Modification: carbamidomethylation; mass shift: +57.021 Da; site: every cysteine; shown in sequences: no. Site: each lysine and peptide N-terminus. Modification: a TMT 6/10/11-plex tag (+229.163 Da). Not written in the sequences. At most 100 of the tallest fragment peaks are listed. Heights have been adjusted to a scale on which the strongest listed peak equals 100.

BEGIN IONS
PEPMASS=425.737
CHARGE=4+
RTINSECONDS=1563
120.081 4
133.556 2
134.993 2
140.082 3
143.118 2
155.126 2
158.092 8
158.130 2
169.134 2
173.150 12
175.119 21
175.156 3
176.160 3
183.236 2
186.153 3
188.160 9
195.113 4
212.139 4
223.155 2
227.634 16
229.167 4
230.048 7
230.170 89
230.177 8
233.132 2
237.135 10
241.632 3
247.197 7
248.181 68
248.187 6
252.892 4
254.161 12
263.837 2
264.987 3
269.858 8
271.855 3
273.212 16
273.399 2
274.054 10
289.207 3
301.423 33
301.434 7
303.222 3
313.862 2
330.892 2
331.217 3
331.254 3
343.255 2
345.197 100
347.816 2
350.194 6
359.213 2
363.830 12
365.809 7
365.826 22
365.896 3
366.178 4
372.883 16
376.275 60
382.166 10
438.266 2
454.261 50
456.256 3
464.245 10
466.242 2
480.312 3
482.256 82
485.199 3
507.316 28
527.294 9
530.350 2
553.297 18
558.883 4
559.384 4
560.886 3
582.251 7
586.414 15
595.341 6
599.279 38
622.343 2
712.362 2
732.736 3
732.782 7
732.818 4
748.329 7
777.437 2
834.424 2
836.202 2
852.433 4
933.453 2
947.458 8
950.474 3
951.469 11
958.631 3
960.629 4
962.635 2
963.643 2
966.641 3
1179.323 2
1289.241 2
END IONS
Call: DHIPRETDMK - 0.99
Elemental formula: C67[13C]8H124N18[15N]2O22S
Backbone bonds with an ion: 7 of 9
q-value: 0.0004
Protein match: Nck-associated protein 1 (Nckap1, P28660)
Position in protein: 944-953
Neutral mass: 1698.919 Da
Residues whose order the peaks leave open: P4-R5, E6-T7
Fragment ions: {"tag ion": 230.170, "b2++": 241.632, "y2++": 254.161, "b1": 345.197, "y1": 376.275, "a2": 454.261, "b2-H2O": 464.245, "b2": 482.256, "y2": 507.316, "y7++": 553.297, "b3": 595.341, "int(PRETD)": 599.279, "y3": 622.343, "y5-H2O": 834.424, "y5": 852.433}

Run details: Origin (species): Mus musculus. Conditions of this sample: run type: fraction series; material: hippocampus; time: 12 months of age; extract: RIPA-insoluble fraction (8 M urea, 2% SDS); tmt mix: wild type and N40K transgenic; fraction: 30. Protein cleavage by trypsin. Spectra were recorded on Q Exactive HF using HCD fragmentation.